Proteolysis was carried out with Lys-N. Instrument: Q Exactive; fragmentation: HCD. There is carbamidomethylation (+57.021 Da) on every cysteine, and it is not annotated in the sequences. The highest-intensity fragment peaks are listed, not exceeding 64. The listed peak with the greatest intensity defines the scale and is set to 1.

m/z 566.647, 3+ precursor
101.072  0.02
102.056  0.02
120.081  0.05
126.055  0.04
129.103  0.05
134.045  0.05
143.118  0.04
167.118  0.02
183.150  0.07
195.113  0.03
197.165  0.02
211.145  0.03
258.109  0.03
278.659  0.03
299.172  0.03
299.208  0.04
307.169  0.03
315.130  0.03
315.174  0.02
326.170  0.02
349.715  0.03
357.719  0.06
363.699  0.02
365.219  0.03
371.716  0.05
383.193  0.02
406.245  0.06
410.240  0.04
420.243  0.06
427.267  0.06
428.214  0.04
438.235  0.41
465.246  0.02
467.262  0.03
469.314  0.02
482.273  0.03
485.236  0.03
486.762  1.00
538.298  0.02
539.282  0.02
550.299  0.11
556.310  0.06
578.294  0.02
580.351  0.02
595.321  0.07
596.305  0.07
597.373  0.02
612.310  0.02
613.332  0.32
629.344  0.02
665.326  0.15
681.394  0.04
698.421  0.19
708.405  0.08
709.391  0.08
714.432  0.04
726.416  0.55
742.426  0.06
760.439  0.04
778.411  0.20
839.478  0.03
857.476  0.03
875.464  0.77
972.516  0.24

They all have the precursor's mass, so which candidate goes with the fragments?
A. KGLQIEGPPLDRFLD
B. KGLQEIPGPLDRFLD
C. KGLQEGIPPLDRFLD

The answer is C.

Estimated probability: 99%
Peak identities:
immonium Q 101.072
immonium E 102.056
immonium F 120.081
y1 134.045
int(PP-28) 167.118
int(IP-28) 183.150
int(PP) 195.113
int(IP) 211.145
int(QE) 258.109
b5^2+ 278.659
int(GLQ) 299.172
b3 299.208
b6^2+ 307.169
int(QEG) 315.130
int(PLD) 326.170
int(GIPP) 365.219
b4-17 410.240
b4 427.267
int(GLQE) 428.214
y7^2+ 438.235
int(PLDR) 482.273
y8^2+ 486.762
b5-18 538.298
b5-17 539.282
y4 550.299
b5 556.310
b6-18 595.321
b6-17 596.305
b6 613.332
int(PLDRF) 629.344
y5 665.326
a7 698.421
b7-18 708.405
b7-17 709.391
b7 726.416
int(PLDRFL) 742.426
y6 778.411
y7 875.464
y8 972.516